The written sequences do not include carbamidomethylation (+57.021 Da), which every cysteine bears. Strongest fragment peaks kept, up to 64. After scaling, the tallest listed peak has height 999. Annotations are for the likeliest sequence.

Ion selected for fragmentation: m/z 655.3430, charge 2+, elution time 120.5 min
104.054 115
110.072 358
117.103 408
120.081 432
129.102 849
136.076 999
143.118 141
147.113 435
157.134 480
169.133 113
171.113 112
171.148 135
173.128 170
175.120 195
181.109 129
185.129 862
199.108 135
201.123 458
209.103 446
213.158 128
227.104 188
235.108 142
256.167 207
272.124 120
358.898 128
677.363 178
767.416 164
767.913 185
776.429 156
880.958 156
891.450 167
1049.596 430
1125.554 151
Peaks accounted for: y1 (147.113); y6 (677.363); y7 (776.429); y8 (891.450); y10 (1125.554); b2 (185.129); b3 (256.167); y1-H2O (129.102); a2 (157.134); internal-DVG (272.124); imm(Y) (136.076)
Top candidate: LAAYDVGCLVTK (99%)
Formula: C58H96N14O18S
Calculated monoisotopic mass: 1308.6748 Da
Explained intensity: 49%
Bonds covered: 6 of 11
Source protein: CBS domain-containing protein (THAPSDRAFT_22592, B8C208)
Location: 72-83
Residues whose order the peaks leave open: L1-A2, G7-T11

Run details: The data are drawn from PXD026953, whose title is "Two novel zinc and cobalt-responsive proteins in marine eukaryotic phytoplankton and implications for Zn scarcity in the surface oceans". The study asks how marine diatoms respond at the proteome level to scarce zinc and cobalt, and identifies two Zn/Co responsive proteins (ZCRP-A and ZCRP-B). In this dataset, Thalassiosira pseudonana cultures grown with added zinc (no cobalt) or with a range of added cobalt (no zinc) were analysed by label-free global proteomics. Conditions of this sample: organism: Thalassiosira pseudonana; strain: CCMP1335; material: whole cells; treatment: zinc added (no cobalt); time: log phase; medium: EDTA-buffered trace metal seawater medium. The peptides come from proteins digested with trypsin. Instrument: Q Exactive.